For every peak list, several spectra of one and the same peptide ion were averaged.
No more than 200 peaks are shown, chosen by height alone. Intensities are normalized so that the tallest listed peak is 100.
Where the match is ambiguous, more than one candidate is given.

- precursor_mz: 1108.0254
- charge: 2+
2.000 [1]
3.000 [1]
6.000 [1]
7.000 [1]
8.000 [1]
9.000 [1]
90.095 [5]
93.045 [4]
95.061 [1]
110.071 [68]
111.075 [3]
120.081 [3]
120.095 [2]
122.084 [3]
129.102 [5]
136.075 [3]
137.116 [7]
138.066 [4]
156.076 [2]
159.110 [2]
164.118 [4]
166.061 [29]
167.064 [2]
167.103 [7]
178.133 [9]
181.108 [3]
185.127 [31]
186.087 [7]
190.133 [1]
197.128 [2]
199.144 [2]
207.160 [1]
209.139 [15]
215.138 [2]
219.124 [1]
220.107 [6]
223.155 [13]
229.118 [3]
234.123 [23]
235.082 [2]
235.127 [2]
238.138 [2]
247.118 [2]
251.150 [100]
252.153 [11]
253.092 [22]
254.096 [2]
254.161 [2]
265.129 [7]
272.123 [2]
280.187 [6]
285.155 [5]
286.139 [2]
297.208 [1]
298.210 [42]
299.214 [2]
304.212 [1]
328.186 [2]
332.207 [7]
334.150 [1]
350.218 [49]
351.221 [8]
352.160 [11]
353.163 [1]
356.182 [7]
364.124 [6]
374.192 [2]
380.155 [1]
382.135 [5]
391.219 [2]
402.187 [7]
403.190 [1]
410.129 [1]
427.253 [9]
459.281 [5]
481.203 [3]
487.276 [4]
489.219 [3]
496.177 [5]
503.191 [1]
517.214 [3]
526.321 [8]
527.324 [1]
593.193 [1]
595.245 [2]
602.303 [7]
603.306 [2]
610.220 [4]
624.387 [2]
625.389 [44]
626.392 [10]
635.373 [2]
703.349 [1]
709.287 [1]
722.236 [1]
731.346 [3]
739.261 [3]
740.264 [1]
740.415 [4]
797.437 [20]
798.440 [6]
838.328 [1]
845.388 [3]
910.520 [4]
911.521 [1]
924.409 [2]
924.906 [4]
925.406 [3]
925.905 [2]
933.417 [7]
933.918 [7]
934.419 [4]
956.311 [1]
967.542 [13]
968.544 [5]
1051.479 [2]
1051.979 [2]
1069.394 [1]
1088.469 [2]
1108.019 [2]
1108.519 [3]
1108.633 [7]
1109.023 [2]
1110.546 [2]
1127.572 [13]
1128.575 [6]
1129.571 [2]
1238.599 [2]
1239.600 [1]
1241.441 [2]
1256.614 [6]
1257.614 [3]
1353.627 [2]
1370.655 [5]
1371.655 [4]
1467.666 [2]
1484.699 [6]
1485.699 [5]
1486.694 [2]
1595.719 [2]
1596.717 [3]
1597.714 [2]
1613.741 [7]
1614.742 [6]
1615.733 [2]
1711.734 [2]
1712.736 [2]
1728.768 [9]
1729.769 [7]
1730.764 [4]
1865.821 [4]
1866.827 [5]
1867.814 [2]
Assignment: LHVHDENNEC(+57.02)GIGDVVEIR(+10.01)
Estimated probability: 99%
Molecular formula: C85[13C]6H145N25[15N]4O33S
Calculated mass: 2214.0363 Da
Matched intensity: 75%
Ions assigned:
| m/z | ion |
|---|---|
| 110.071 | immonium H |
| 111.075 | immonium H iso1 |
| 185.127 | y1 |
| 199.144 | internal VV |
| 223.155 | a2 |
| 229.118 | internal VE |
| 251.150 | b2 |
| 252.153 | b2 iso1 |
| 253.092 | internal HD |
| 254.096 | internal HD iso1 |
| 272.123 | internal GDV |
| 286.139 | internal IGD |
| 298.210 | y2 |
| 299.214 | y2 iso1 |
| 328.186 | internal VVE |
| 332.207 | b3-H2O |
| 350.218 | b3 |
| 351.221 | b3 iso1 |
| 352.160 | internal VHD |
| 353.163 | internal VHD iso1 |
| 364.124 | internal HDE-H2O |
| 374.192 | internal HVH |
| 382.135 | internal HDE |
| 427.253 | y3 |
| 459.281 | a4 |
| 481.203 | internal VHDE |
| 487.276 | b4 |
| 489.219 | internal HVHD |
| 496.177 | internal HDEN |
| 526.321 | y4 |
| 527.324 | y4 iso1 |
| 602.303 | b5 |
| 603.306 | b5 iso1 |
| 625.389 | y5 |
| 626.392 | y5 iso1 |
| 703.349 | a6 |
| 731.346 | b6 |
| 740.415 | y6 |
| 797.437 | y7 |
| 798.440 | y7 iso1 |
| 845.388 | b7 |
| 910.520 | y8 |
| 911.521 | y8 iso1 |
| 924.409 | y16-H2O++ |
| 924.906 | y16-NH3++ |
| 925.406 | y16-NH3++ iso1 |
| 925.905 | y16-NH3++ iso2 |
| 933.417 | y16++ |
| 933.918 | y16++ iso1 |
| 934.419 | y16++ iso2 |
| 967.542 | y9 |
| 968.544 | y9 iso1 |
| 1051.479 | y18++ |
| 1051.979 | y18++ iso1 |
| 1088.469 | b9 |
| 1108.019 | prec++ |
| 1108.519 | prec++ iso1 |
| 1109.023 | prec++ iso2 |
| 1110.546 | y10-NH3 |
| 1127.572 | y10 |
| 1128.575 | y10 iso1 |
| 1129.571 | y10 iso2 |
| 1238.599 | y11-H2O |
| 1239.600 | y11-H2O iso1 |
| 1256.614 | y11 |
| 1257.614 | y11 iso1 |
| 1353.627 | y12-NH3 |
| 1370.655 | y12 |
| 1371.655 | y12 iso1 |
| 1467.666 | y13-NH3 |
| 1484.699 | y13 |
| 1485.699 | y13 iso1 |
| 1486.694 | y13 iso2 |
| 1595.719 | y14-H2O |
| 1596.717 | y14-NH3 |
| 1597.714 | y14-NH3 iso1 |
| 1613.741 | y14 |
| 1614.742 | y14 iso1 |
| 1615.733 | y14 iso2 |
| 1711.734 | y15-NH3 |
| 1712.736 | y15-NH3 iso1 |
| 1728.768 | y15 |
| 1729.769 | y15 iso1 |
| 1730.764 | y15 iso2 |
| 1865.821 | y16 |
| 1866.827 | y16 iso1 |
| 1867.814 | y16 iso2 |

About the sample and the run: Species sampled: Escherichia coli. Fragmentation | HCD.